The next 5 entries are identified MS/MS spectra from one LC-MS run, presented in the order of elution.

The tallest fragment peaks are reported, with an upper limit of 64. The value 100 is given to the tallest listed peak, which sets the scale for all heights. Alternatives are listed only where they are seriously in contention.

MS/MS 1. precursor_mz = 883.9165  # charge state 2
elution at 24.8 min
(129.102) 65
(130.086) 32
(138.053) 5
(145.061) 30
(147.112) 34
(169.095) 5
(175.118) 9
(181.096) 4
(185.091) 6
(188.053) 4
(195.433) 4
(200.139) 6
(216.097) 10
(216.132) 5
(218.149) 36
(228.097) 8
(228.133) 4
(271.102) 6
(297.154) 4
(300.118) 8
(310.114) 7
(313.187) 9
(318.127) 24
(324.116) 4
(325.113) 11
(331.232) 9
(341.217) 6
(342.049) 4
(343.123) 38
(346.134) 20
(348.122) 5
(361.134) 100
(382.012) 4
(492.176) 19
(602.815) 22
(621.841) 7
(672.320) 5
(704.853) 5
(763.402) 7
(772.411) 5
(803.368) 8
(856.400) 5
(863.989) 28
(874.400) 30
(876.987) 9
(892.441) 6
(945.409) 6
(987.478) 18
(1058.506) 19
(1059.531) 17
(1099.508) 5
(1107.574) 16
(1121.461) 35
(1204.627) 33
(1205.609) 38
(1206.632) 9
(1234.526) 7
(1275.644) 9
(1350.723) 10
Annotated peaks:
y1: 147.11
y2: 218.15
y3: 331.23
y7: 763.40
y8: 892.44
y10: 1107.57
y11: 1204.63
y11^2: 602.82
y12: 1275.64
b1: 145.06
b3: 361.13
b4: 492.18
b11: 1234.53
y1-H2O: 129.10
y1-NH3: 130.09
y2-H2O: 200.14
y15-NH3^2: 803.37
b2-H2O: 228.10
b3-H2O: 343.12
internal AP: 169.10
internal PS: 185.09
internal SK: 216.13
internal PSK: 313.19
internal TDM: 348.12
internal PSKETE: 672.32
Sequence: [Carbamyl]-TTDMAPSKETEMALAK
Probability: 0.99

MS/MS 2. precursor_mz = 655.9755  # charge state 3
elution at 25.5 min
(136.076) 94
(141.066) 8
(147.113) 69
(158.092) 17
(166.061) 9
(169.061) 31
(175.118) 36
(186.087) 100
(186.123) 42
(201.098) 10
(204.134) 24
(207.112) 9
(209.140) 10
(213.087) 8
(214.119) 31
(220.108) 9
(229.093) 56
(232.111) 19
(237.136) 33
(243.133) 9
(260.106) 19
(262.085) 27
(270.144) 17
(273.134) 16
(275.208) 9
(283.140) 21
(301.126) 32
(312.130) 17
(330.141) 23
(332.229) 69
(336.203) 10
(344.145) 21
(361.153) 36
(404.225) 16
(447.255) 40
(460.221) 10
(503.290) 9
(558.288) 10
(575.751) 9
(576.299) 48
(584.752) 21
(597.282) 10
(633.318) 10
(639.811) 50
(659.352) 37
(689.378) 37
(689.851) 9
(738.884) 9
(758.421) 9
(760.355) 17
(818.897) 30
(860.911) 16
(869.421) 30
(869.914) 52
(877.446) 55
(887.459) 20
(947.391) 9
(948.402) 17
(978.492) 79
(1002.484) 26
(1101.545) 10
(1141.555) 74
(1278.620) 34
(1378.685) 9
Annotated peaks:
y1: 147.11
y2: 275.21
y3: 332.23
y4: 447.26
y5: 576.30
y6: 689.38
y8: 877.45
y9: 978.49
y10: 1141.56
y11: 1278.62
y11^2: 639.81
y13^2: 738.88
y14^2: 818.90
y15^2: 869.42
b2: 229.09
b3: 330.14
y5-H2O: 558.29
y15-NH3^2: 860.91
b3-H2O: 312.13
a2: 201.10
internal GK: 186.12
internal VH-CO: 209.14
internal C[Carbamidomethyl]V-CO: 232.11
internal VH: 237.14
internal LE: 243.13
internal C[Carbamidomethyl]V: 260.11
internal TC[Carbamidomethyl]: 262.09
internal VVH: 336.20
internal TC[Carbamidomethyl]V: 361.15
internal TC[Carbamidomethyl]VV: 460.22
imm(Y): 136.08
Sequence: [Carbamyl]-GQTC[Carbamidomethyl]VVHYTGMLEDGKK
Probability: 0.99

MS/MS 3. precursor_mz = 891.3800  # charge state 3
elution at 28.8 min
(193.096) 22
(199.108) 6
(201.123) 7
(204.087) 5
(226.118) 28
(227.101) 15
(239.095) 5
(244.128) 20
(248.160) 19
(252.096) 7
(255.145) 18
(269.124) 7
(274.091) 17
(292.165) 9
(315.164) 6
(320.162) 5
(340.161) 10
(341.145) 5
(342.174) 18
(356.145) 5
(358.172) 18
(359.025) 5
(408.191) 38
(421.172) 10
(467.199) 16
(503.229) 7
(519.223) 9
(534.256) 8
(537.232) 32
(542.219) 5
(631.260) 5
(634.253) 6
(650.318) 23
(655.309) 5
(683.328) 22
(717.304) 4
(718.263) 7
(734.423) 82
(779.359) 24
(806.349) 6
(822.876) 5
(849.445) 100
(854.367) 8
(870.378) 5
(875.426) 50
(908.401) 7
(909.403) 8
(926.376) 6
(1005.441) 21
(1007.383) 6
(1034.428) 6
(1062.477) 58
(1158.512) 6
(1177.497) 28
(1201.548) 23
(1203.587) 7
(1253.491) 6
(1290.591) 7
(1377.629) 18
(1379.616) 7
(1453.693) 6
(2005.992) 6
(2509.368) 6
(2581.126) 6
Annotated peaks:
y2: 248.16
y3: 408.19
y4: 537.23
y4^2: 269.12
y5: 650.32
y6: 779.36
y7: 908.40
y8^2: 503.23
y9: 1062.48
y10: 1177.50
y11: 1290.59
y12: 1377.63
b3: 358.17
y4-H2O: 519.22
b3-H2O: 340.16
b3-NH3: 341.15
internal ATF: 320.16
internal PEE: 356.15
y7+i: 909.40
Sequence: [Carbamyl]-DKATFGC[Carbamidomethyl]HDGYSLDGPEEIEC[Carbamidomethyl]TK
Probability: 0.99

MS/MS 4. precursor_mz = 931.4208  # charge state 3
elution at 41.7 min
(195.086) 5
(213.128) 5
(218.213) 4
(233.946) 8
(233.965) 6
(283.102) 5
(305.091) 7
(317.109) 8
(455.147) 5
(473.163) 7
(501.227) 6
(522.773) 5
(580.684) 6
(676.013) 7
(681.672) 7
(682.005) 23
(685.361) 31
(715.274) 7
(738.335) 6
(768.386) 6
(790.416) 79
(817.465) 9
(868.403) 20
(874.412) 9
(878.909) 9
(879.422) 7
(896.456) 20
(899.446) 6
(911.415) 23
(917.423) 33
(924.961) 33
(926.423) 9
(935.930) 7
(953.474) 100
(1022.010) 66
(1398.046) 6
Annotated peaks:
y7: 685.36
y14^2: 790.42
y16^2: 896.46
y17^2: 924.96
y18^2: 953.47
y19^2: 1022.01
b3: 317.11
internal HG: 195.09
internal SGC[Carbamidomethyl]: 305.09
Sequence: [Carbamyl]-ESGC[Carbamidomethyl]SWHGGPDGLYEYLRPSGTPAR
Probability: 0.90

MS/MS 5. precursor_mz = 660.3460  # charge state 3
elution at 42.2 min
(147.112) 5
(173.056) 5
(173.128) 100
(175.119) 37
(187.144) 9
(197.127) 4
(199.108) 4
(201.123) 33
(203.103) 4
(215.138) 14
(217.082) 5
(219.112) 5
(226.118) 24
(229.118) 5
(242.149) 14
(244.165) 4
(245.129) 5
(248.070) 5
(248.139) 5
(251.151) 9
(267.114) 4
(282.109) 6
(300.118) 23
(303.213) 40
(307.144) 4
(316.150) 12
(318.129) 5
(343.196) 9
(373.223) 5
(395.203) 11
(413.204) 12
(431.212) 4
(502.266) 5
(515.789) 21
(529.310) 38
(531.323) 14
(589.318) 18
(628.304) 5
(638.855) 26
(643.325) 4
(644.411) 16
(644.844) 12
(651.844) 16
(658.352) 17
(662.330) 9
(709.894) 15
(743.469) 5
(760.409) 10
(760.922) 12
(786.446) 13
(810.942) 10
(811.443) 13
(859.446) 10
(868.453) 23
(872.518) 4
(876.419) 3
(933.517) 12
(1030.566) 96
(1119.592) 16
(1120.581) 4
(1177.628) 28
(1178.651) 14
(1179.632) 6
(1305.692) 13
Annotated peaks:
y1: 175.12
y2: 303.21
y4: 529.31
y5: 658.35
y6: 786.45
y7: 933.52
y8: 1030.57
y8^2: 515.79
y9: 1177.63
y9^2: 589.32
y10: 1305.69
y11^2: 709.89
y12^2: 760.41
y13^2: 810.94
y14^2: 868.45
y10-NH3^2: 644.84
y14-H2O^2: 859.45
b2-H2O: 226.12
internal TL-CO: 187.14
internal TL-H2O: 197.13
internal LD-CO: 201.12
internal TT: 203.10
internal TL: 215.14
internal DT: 217.08
internal LD: 229.12
internal LQ: 242.15
internal FP: 245.13
internal DTT-H2O: 300.12
internal DTT: 318.13
internal TLQ: 343.20
internal PFK: 373.22
internal LDTT: 431.21
internal PFKE: 502.27
y13^2+i: 811.44
Sequence: [Carbamyl]-SLDTTLQFPFKEPEKR
Probability: 0.99

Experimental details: The sample material stems from Homo sapiens. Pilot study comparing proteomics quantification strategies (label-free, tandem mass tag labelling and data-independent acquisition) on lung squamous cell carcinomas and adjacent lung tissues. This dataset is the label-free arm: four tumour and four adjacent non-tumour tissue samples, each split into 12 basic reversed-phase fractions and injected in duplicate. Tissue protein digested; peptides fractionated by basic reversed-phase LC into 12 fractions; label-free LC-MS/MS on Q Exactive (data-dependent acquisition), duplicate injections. The sample: material: lung tissue; clinical group: lung squamous cell carcinoma tumor; method: label-free LC-MS/MS, Q Exactive, basic reversed-phase fractionation; fraction: bRPLC fraction 03. Proteolytic enzyme: trypsin. Fragmentation | HCD.